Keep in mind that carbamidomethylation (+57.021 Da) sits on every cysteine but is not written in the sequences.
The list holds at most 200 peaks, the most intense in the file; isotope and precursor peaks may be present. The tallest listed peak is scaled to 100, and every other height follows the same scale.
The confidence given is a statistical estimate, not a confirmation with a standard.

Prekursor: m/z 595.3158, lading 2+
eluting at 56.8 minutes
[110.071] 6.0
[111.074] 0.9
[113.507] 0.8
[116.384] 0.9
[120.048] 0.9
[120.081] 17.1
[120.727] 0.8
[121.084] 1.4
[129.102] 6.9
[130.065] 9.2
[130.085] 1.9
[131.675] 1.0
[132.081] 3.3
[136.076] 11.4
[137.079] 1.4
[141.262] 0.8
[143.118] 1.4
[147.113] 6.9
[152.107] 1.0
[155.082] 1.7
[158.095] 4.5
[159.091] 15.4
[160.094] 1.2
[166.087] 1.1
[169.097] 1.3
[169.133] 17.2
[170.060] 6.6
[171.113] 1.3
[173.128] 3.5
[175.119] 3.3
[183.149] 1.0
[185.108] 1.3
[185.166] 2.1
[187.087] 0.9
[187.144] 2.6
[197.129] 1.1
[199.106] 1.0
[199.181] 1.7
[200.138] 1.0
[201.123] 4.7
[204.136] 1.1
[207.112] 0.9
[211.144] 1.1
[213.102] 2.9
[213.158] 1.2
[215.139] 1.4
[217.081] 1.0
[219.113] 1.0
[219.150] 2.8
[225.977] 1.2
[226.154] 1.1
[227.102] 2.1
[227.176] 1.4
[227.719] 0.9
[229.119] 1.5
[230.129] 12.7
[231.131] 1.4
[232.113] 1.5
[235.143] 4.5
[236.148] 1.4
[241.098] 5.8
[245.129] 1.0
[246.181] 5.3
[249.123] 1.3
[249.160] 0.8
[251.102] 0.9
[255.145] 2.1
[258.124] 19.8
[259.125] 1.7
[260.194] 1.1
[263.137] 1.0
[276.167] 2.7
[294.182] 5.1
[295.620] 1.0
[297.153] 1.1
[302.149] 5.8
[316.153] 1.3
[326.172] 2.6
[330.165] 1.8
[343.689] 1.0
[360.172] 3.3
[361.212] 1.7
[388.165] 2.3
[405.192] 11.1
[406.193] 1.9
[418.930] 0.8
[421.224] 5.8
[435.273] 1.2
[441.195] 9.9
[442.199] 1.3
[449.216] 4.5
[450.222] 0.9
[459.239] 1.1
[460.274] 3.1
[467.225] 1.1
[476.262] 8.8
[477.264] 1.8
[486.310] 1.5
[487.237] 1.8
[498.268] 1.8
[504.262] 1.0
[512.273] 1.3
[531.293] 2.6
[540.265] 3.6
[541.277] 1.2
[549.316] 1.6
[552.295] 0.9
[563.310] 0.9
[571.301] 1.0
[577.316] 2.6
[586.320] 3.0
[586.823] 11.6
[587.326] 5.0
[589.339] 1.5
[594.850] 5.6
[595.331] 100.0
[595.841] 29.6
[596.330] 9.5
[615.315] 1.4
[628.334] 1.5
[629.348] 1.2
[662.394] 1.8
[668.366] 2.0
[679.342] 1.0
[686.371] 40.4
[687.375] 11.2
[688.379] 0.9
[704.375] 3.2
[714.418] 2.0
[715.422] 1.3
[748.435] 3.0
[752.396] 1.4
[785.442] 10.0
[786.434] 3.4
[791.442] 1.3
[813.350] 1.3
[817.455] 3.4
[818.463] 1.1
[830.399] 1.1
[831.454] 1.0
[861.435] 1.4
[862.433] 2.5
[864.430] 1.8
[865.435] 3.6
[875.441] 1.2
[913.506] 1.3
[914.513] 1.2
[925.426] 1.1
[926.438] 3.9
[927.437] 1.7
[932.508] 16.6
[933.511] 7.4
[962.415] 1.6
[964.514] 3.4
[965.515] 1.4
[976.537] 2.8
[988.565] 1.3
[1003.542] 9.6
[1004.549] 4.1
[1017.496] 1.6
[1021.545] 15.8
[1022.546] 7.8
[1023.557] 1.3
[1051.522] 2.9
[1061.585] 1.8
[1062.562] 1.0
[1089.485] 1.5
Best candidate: WAFVPEVDVK (almost certain)
Modified residues: none; Molecular formula: C58H84N12O15; Monoisotopic mass: 1188.6179 Da; Precursor error: -0.7 ppm; Explained intensity: 35%; Neutral mass: 1188.617 Da; Residues the ladder does not order: P5-E6
Marked peaks: 147.113 (y1); 246.181 (y2); 361.212 (y3); 460.274 (y4); 686.371 (y6); 343.689 (y6++); 785.442 (y7); 932.508 (y8); 1003.542 (y9); 258.124 (b2); 405.192 (b3); 504.262 (b4); 129.102 (y1-H2O); 130.085 (y1-NH3); 668.366 (y6-H2O); 926.438 (b8-H2O); 230.129 (a2); 476.262 (a4); 326.172 (internal VPE); 441.195 (internal PEVD); 540.265 (internal PEVDV); 120.081 (F immonium); 159.091 (W immonium); 121.084 (F immonium iso1); 160.094 (W immonium iso1); 231.131 (a2 iso1); 259.125 (b2 iso1); 406.193 (b3 iso1); 442.199 (internal PEVD iso1); 477.264 (a4 iso1); 687.375 (y6 iso1); 688.379 (y6 iso2); 927.437 (b8-H2O iso1); 933.511 (y8 iso1); 1004.549 (y9 iso1)

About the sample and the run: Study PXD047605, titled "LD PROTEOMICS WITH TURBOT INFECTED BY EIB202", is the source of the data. Organism of origin: Scophthalmus maximus. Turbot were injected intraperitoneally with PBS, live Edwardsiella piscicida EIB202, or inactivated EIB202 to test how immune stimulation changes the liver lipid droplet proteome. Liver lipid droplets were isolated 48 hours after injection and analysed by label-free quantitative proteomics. The sample: material: liver lipid droplets; time: 48 hours post-injection; treatment: PBS injection (control). Peptides were generated by digestion with trypsin. These are HCD spectra acquired on Q Exactive HF.